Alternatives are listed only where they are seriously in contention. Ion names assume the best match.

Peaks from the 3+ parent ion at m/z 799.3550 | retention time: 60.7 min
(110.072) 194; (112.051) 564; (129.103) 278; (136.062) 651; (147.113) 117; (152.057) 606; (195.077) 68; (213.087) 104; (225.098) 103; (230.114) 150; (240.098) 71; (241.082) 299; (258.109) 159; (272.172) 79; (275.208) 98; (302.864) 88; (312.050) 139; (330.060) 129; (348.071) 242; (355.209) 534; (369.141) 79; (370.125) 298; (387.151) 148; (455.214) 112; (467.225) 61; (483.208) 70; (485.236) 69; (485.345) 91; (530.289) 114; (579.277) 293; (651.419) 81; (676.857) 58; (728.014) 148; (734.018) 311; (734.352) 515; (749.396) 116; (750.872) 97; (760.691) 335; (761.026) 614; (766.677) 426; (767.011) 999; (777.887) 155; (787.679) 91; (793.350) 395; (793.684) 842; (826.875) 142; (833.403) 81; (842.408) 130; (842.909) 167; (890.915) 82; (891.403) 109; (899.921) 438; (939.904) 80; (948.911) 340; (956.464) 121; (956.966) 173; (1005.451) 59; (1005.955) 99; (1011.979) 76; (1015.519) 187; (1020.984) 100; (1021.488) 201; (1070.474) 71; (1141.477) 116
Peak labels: 129.103: y1-H2O; 147.113: y1; 230.114: a2; 240.098: b2-H2O; 241.082: b2-NH3; 258.109: b2; 275.208: y2; 369.141: b3-H2O; 370.125: b3-NH3; 387.151: b3; 483.208: b4-NH3; 485.345: y4; 651.419: y6-H3PO4; 676.857: y12-H3PO4²⁺; 749.396: y6; 777.887: y14-H3PO4²⁺; 793.350: prec-H2O³⁺; 793.684: prec-NH3³⁺; 826.875: y14²⁺; 842.408: y15-H3PO4²⁺; 842.909: y15-H3PO4²⁺ M+1; 891.403: y15²⁺; 899.921: y16-H3PO4²⁺; 939.904: y16-H2O²⁺; 948.911: y16²⁺; 956.464: y17-H3PO4²⁺; 956.966: y17-H3PO4²⁺ M+1; 1005.451: y17²⁺; 1005.955: y17²⁺ M+1; 1020.984: y18-H3PO4²⁺; 1021.488: y18-H3PO4²⁺ M+1
Rank 1: QEEIDESDDDLDDKPS[Phospho]PIKK - 0.99
Molecular formula: C96H155N24O45P; Calculated mass: 2395.0316 Da; Matched intensity: 41%; Bond coverage: 9 of 19; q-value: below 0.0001; From protein: Arf-GAP with SH3 domain, ANK repeat and PH domain-containing protein 1 (ASAP1, Q9ULH1); Neutral mass: 2395.043 Da; Order not shown by the fragments: Q1-E2, S7-K14, P15-S16, P17-I18

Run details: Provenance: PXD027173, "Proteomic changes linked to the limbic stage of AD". This one is from Homo sapiens. Protease for the digest: trypsin. The fragmentation method was HCD, and the measurements were made on Q Exactive HF.